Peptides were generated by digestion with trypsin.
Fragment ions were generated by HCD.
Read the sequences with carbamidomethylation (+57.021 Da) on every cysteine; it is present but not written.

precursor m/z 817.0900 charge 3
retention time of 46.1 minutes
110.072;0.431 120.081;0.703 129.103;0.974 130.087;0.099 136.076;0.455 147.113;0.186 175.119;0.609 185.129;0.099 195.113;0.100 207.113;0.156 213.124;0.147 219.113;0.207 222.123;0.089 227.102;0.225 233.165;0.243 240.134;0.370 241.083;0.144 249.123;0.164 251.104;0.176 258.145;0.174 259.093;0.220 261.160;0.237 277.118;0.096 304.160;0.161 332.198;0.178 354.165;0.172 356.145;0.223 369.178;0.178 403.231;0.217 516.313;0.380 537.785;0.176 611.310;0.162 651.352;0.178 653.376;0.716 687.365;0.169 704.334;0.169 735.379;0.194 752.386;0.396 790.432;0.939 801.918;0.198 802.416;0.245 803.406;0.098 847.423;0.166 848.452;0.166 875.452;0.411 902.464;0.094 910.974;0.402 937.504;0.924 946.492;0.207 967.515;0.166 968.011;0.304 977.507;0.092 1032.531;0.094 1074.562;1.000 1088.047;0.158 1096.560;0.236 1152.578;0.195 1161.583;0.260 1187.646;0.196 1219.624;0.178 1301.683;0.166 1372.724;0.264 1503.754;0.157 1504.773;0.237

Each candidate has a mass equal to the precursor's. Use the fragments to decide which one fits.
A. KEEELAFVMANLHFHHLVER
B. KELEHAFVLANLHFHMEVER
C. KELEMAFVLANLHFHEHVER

A, KEEELAFVMANLHFHHLVER. Matches (b and y ions) = 23 for A, 5 for B and 5 for C.

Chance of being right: 0.99
Assignments:
110.072  imm. H
120.081  imm. F
175.119  y1
185.129  internal-LA
219.113  internal-AF
240.134  b2-H2O
241.083  internal-EE-H2O
258.145  b2
259.093  internal-EE
304.160  y2
332.198  internal-LAF
369.178  b3-H2O
403.231  y3
516.313  y4
537.785  y8(2+)
611.310  b5-H2O
651.352  y10(2+)
653.376  y5
752.386  y12(2+)
790.432  y6
801.918  y13(2+)
802.416  y13(2+)+i
847.423  b7
875.452  y14(2+)
902.464  y15-NH3(2+)
910.974  y15(2+)
937.504  y7
946.492  b8
967.515  y16(2+)
968.011  y16(2+)+i
1074.562  y8
1088.047  y18-NH3(2+)
1096.560  y18(2+)
1152.578  y19-NH3(2+)
1187.646  y9
1301.683  y10
1372.724  y11
1503.754  y12